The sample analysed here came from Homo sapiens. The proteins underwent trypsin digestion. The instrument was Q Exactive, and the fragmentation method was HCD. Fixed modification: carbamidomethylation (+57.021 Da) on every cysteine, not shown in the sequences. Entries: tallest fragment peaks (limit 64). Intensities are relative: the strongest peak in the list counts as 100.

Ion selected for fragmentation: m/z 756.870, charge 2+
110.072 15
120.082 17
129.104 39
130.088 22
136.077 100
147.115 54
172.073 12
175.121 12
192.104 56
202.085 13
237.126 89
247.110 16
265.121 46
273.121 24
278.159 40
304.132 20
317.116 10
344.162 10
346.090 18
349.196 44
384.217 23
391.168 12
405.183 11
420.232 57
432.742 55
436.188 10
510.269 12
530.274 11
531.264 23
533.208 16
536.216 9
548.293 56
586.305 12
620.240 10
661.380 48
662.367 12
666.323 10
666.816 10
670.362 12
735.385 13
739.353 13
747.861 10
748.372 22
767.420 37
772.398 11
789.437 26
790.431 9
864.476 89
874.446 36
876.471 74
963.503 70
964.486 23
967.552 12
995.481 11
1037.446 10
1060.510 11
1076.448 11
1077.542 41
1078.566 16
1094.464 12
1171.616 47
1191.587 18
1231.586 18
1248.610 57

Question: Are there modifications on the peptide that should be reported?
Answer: No, there is none to report.

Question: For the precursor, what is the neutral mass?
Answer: M = (m/z − 1.00728) × 2 = 1511.725 Da.

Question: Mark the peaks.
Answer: y1 (147.115), y2 (278.159), y3 (349.196), y4 (420.232), y5 (548.293), y6 (661.380), y7 (789.437), y8 (876.471), y9 (963.503), y10 (1077.542), y11 (1191.587), y12 (1248.610), b2 (265.121), b4 (436.188), y1-H2O (129.104), y1-NH3 (130.088), y5-NH3 (531.264), y10-H2O 2+ (530.274), y12-NH3 (1231.586), y13-H2O 2+ (666.323), y13-NH3 2+ (666.816), b2-H2O (247.110), b3-H2O (304.132), b5-NH3 (533.208), b6-NH3 (620.240), a2 (237.126), precursor-H2O 2+ (747.861), int(GN) (172.073), int(NS) (202.085), int(TGN) (273.121), imm. Y (136.077)

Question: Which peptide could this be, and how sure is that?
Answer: YTGNNSSQIQAAMK (confident, 99%)

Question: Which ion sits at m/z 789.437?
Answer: mz=789.437; ion=y7; description=the last 7 residues (QIQAAMK), charge 1+

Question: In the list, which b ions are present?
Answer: b2 and b4.

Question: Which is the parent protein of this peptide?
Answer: Mitochondrial import receptor subunit TOM70 (TOMM70, O94826), residues 450 to 463.

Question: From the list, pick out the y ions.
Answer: y1, y2, y3, y4, y5, y6, y7, y8, y9, y10, y11 and y12.